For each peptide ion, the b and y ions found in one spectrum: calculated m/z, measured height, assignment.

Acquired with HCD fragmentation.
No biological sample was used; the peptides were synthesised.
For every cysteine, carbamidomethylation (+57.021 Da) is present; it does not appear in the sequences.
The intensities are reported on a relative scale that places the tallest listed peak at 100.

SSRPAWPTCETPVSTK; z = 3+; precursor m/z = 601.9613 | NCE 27
147.113 9 y(1)
175.071 2 b(2)
248.160 4 y(2)
250.135 1 b(5)++
266.160 4 y(5)++
316.684 1 y(6)++
331.172 7 b(3)
335.193 10 y(3)
343.174 13 b(6)++
391.701 13 b(7)++
428.225 4 b(4)
434.261 1 y(4)
442.225 12 b(8)++
461.221 8 y(8)++
499.262 20 b(5)
511.745 1 y(9)++
522.240 2 b(9)++
531.314 25 y(5)
560.271 47 y(10)++
586.761 3 b(10)++
632.361 21 y(6)
637.285 2 b(11)++
653.311 3 y(11)++
685.342 100 b(6)
685.812 1 b(12)++
761.404 21 y(7)
815.406 2 y(14)++
858.922 1 y(15)++
883.442 9 b(8)
921.435 34 y(8)
1022.482 17 y(9)
1043.473 1 b(9)
1119.535 11 y(10)

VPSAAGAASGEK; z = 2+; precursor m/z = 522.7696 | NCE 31
147.113 5 y(1)
197.128 10 b(2)
276.155 1 y(2)
284.160 2 b(3)
333.177 1 y(3)
355.198 2 b(4)
420.209 3 y(4)
426.235 2 b(5)
473.235 100 y(11)++
491.246 8 y(5)
554.293 3 b(7)
619.305 14 y(7)
690.342 13 y(8)
761.379 11 y(9)
848.411 25 y(10)
898.427 1 b(11)
945.464 7 y(11)

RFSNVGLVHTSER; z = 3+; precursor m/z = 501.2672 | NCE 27
175.119 13 y(1)
302.664 5 b(5)++
304.162 1 y(2)
315.154 70 y(5)++
331.174 13 b(6)++
364.688 22 y(6)++
387.716 9 b(7)++
391.194 17 y(3)
421.230 6 y(7)++
437.251 2 b(8)++
449.741 10 y(8)++
492.241 75 y(4)
505.252 24 b(4)
505.780 29 b(9)++
556.296 10 y(10)++
556.304 10 b(10)++
599.812 2 y(11)++
599.820 2 b(11)++
604.320 6 b(5)
629.300 100 y(5)
661.342 60 b(6)
664.341 8 b(12)++
673.347 5 y(12)++
728.369 31 y(6)
774.426 76 b(7)
841.453 6 y(7)
873.494 59 b(8)
898.474 10 y(8)

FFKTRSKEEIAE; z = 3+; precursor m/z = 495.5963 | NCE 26
148.060 77 y(1)
219.098 39 y(2)
295.144 8 b(2)
332.182 1 y(3)
340.698 1 b(5)++
423.239 3 b(3)
448.261 2 b(7)++
481.251 1 y(8)++
512.782 2 b(8)++
524.287 1 b(4)
531.775 5 y(9)++
577.304 21 b(9)++
595.822 53 y(10)++
633.846 57 b(10)++
669.357 100 y(11)++
669.364 100 b(11)++
680.388 1 b(5)
767.420 1 b(6)
805.394 1 y(7)
895.515 1 b(7)
1024.557 1 b(8)
1153.600 1 b(9)

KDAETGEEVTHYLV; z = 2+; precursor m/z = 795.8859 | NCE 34
118.086 24 y(1)
231.170 17 y(2)
244.129 57 b(2)
530.743 19 b(10)++
531.293 27 y(4)
599.273 100 b(11)++
680.804 54 b(12)++
737.346 38 b(13)++
860.363 23 b(8)
959.432 38 b(9)
1060.479 73 b(10)
1197.538 27 b(11)

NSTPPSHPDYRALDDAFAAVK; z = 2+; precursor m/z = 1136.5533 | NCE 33
147.113 7 y(1)
202.082 6 b(2)
246.181 8 y(2)
317.218 20 y(3)
388.255 9 y(4)
606.361 24 y(6)
833.876 21 b(15)++
869.395 7 b(16)++
933.406 10 b(9)
942.929 26 b(17)++
978.448 49 b(18)++
985.492 100 y(18)++
1013.966 61 b(19)++
1063.500 24 b(20)++
1339.700 26 y(12)
1551.780 24 y(14)

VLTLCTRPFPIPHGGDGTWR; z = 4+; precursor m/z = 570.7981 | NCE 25
175.119 1 y(1)
213.160 15 b(2)
314.207 2 b(3)
491.728 12 y(9)++
519.267 2 y(4)
548.270 1 y(10)++
596.797 1 y(11)++
618.634 8 y(16)+++
656.328 12 y(17)+++
690.011 100 y(18)+++
718.857 3 y(13)++
727.706 19 y(19)+++
748.337 4 y(7)
885.396 2 y(8)
927.447 1 y(16)++
982.449 4 y(9)

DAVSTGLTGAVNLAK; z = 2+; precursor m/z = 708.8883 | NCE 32
147.113 9 y(1)
187.071 100 b(2)
218.150 18 y(2)
286.140 54 b(3)
331.234 10 y(3)
373.172 14 b(4)
387.229 1 y(8)++
443.771 1 y(9)++
445.277 38 y(4)
474.219 3 b(5)
522.806 1 y(11)++
531.241 7 b(6)
544.345 20 y(5)
615.382 13 y(6)
644.325 3 b(7)
672.404 72 y(7)
745.373 2 b(8)
773.452 99 y(8)
802.394 1 b(9)
873.431 1 b(10)
886.536 29 y(9)
943.557 83 y(10)
972.500 1 b(11)
1044.605 46 y(11)
1131.637 89 y(12)
1230.705 3 y(13)

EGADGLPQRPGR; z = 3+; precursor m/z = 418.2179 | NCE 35
175.119 10 y(1)
187.071 6 b(2)
243.151 2 y(4)++
307.180 2 y(5)++
329.193 11 y(3)
355.706 100 y(6)++
412.248 9 y(7)++
440.759 88 y(8)++
485.294 1 y(4)
498.273 43 y(9)++
533.791 10 y(10)++
562.302 15 y(11)++
613.353 1 y(5)
710.406 5 y(6)

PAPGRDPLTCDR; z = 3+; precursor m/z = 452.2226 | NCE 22
169.097 15 b(2)
175.119 1 y(1)
276.116 1 y(4)++
297.653 4 b(6)++
346.180 1 b(7)++
381.184 1 y(6)++
402.722 1 b(8)++
450.177 1 y(3)
545.259 1 y(9)++
551.224 1 y(4)
590.774 1 b(11)++
593.785 100 y(10)++
629.304 13 y(11)++
761.361 4 y(6)
804.436 1 b(8)

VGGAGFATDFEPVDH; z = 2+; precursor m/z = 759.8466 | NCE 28
156.077 23 y(1)
157.097 8 b(2)
214.119 32 b(3)
271.104 28 y(2)
285.156 15 b(4)
342.177 10 b(5)
370.172 3 y(3)
467.225 100 y(4)
480.209 1 y(8)++
489.246 16 b(6)
515.727 1 y(9)++
560.283 7 b(7)
589.262 1 y(10)++
596.267 8 y(5)
617.772 1 y(11)++
653.291 1 y(12)++
661.330 2 b(8)
681.802 3 y(13)++
710.312 4 y(14)++
743.336 14 y(6)
776.357 3 b(9)
858.363 16 y(7)
923.426 1 b(10)
959.411 33 y(8)
1030.448 40 y(9)
1052.468 3 b(11)
1149.521 1 b(12)
1177.516 11 y(10)
1234.537 21 y(11)
1248.589 1 b(13)
1305.575 2 y(12)
1362.596 2 y(13)
1363.616 2 b(14)
1419.618 2 y(14)

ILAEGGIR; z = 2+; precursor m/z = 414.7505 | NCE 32
175.119 9 y(1)
227.175 17 b(2)
298.213 2 b(3)
345.224 1 y(3)
402.246 25 y(4)
531.289 18 y(5)
602.326 100 y(6)
715.410 27 y(7)

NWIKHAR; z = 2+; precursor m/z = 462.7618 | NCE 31
175.119 65 y(1)
301.130 48 b(2)
383.215 54 y(3)
511.310 100 y(4)
624.394 98 y(5)